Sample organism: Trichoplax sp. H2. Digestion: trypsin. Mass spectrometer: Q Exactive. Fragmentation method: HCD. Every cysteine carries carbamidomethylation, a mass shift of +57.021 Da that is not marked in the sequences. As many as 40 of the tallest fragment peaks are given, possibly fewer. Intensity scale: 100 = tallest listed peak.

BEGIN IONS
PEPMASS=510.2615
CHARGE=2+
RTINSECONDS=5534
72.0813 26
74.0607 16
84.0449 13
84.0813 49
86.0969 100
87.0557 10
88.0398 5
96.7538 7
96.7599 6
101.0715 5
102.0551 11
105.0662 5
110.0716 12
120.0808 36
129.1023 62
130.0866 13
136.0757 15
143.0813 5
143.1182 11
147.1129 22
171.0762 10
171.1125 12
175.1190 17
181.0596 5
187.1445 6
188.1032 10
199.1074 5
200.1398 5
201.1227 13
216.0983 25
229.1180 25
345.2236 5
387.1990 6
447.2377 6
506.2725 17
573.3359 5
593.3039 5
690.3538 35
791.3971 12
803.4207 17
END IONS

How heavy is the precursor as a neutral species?
1018.508 Da [(m/z − 1.00728) × 2].

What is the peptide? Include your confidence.
1. IDTPSPYAR (0.99)

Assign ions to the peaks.
175.1190,y1
506.2725,y4
593.3039,y5
690.3538,y6
791.3971,y7
229.1180,b2
387.1990,y7-H2O^2+
201.1227,a2
74.0607,T immonium
86.0969,L/I immonium
88.0398,D immonium
136.0757,Y immonium

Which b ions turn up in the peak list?
b2.